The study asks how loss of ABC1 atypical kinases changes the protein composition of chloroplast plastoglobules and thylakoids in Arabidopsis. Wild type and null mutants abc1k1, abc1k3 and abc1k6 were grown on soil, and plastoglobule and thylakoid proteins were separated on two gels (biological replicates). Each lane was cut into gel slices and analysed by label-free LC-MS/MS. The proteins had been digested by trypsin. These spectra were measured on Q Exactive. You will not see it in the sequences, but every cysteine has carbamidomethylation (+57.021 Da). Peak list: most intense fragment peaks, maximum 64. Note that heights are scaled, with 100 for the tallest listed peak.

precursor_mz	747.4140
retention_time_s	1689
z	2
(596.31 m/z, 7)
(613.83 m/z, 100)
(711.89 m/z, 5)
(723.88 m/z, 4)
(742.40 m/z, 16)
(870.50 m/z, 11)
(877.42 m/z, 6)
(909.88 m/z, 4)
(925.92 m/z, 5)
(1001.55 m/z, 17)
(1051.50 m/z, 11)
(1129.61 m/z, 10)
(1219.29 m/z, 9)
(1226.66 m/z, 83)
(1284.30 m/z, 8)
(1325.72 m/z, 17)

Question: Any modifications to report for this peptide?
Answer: No, none to report.

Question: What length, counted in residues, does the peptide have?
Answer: A total of 13 residues.

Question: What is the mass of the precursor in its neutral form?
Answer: (m/z − 1.00728) × 2 = 1492.813 Da.

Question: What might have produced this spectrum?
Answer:
  APVPQMKEPEVIR: 0.99

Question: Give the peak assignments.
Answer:
y6: 742.40
y7: 870.50
y8: 1001.55
y9: 1129.61
y10: 1226.66
y10++: 613.83
y11: 1325.72
y12++: 711.89